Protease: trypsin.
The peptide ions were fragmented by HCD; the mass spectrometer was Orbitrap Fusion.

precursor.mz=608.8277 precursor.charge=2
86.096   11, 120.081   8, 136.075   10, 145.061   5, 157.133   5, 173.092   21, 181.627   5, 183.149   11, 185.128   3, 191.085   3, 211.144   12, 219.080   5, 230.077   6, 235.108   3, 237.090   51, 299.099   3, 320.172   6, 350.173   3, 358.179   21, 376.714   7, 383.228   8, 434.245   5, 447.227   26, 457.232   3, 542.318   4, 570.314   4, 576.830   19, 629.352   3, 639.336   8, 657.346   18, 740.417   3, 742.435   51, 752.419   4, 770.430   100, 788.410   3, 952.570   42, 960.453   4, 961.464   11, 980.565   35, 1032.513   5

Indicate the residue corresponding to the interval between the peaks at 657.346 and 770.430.
Gap 113.084: leucine or isoleucine (L/I), residue mass 113.084.

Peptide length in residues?
10 residues in total.

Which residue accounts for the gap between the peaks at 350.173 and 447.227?
Gap: 97.054 | Match: proline (P) | Residue mass: 97.053

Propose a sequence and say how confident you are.
#1 RWNLSLPIM(+15.99)A (confidence 0.99)

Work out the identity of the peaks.
237.09: y2+
350.17: y3+
447.23: y4+
457.23: b3+
570.31: b4+
657.35: b5+
770.43: b6+
434.25: b7++
980.57: b8+
173.09: y2-CH4SO+
219.08: y2-H2O+
383.23: y4-CH4SO+
639.34: b5-H2O+
320.17: b5-H2O++
752.42: b6-H2O+
376.71: b6-H2O++
542.32: a4+
629.35: a5+
742.44: a6+
952.57: a8+
576.83: precursor-CH4SO++
183.15: int. LP-CO
211.14: int. LP
358.18: int. PIM(+15.99)
86.10: immonium L/I

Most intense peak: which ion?
That peak, m/z 770.430, is b6+: the first 6 residues (RWNLSL), charge 1+.